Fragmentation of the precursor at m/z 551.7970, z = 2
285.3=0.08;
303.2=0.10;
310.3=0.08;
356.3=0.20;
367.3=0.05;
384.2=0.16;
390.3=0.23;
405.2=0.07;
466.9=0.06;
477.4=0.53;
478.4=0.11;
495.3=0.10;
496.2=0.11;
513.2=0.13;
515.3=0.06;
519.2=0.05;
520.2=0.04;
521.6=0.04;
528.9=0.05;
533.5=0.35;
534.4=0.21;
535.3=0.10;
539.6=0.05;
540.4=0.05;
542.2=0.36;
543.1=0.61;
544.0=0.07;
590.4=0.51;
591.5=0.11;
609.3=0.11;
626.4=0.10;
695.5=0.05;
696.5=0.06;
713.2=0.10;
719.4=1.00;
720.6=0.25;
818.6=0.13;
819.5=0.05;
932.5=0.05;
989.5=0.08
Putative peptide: IGNVELSSGAR
How sure: very strong
Modifications: none
Elemental formula: C45H79N15O17
Calculated mass: 1101.5778 Da
Precursor mass error: +1.5 ppm
Share of listed intensity explained: 75%
Backbone bonds with an ion: 8 of 10
Measured neutral mass: 1101.579 Da
Order not fixed by the main ion series: G9-R11
Matched peaks: 719.4 (y7) | 543.1 (p-H2O++) | 477.4 (y5) | 590.4 (y6) | 720.6 (y7 iso1) | 390.3 (y4) | 356.3 (a4) | 384.2 (b4) | 818.6 (y8) | 513.2 (b5) | 609.3 (b6-NH3) | 591.5 (y6 iso1) | 478.4 (y5 iso1) | 496.2 (b5-NH3) | 626.4 (b6) | 303.2 (y3) | 713.2 (b7) | 495.3 (b5-H2O or y10++) | 989.5 (y10) | 466.9 (y9++) | 696.5 (b7-NH3) | 932.5 (y9) | 367.3 (b4-NH3) | 819.5 (y8 iso1) | 695.5 (b7-H2O)

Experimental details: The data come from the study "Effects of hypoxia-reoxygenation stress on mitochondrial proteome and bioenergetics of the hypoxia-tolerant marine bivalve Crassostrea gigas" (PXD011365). The origin of the sample is Magallana gigas. Experimental condition: material: gill mitochondria. Digestion was done with trypsin. Fragmentation mode: CID. Fragment masses are of low resolution, good to about 0.5 m/z.